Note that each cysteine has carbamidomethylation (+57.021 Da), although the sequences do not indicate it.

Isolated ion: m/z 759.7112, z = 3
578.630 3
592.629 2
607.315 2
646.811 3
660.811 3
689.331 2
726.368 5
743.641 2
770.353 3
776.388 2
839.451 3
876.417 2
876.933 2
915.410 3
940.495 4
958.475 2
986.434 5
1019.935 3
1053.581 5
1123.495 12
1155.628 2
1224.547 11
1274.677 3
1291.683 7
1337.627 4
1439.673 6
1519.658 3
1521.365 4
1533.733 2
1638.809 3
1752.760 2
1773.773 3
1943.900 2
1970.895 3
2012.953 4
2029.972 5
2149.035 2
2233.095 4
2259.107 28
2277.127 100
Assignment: LREEEEEAHTLTISIYDTK
Reliability: 99%
Theoretical neutral mass: 2276.1172 Da
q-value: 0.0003
Protein match: Dynein regulatory complex subunit 7 (Drc7, Q6V3W6)
Protein's organism: Mus musculus
Measured neutral mass: 2276.112 Da
Fragment assignments:
m/z 660.811: b11-NH3 2+
m/z 726.368: y6
m/z 776.388: b13 2+
m/z 839.451: y7
m/z 915.410: b7
m/z 940.495: y8
m/z 986.434: b8
m/z 1053.581: y9
m/z 1123.495: b9
m/z 1224.547: b10
m/z 1274.677: y11-NH3
m/z 1291.683: y11
m/z 1337.627: b11
m/z 1533.733: b13-H2O
m/z 1638.809: b14
m/z 2012.953: b17-NH3
m/z 2029.972: b17
m/z 2277.127: p

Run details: Sample: Mus musculus. Experimental condition: material: sperm from caudal epididymis; time: 8 weeks old; multiplexed genotypes: Tmem232 knockout and wild type. The protease here was trypsin. The experiment used timsTOF Pro as its mass spectrometer. Note that fragments of known charge are reported as if singly charged.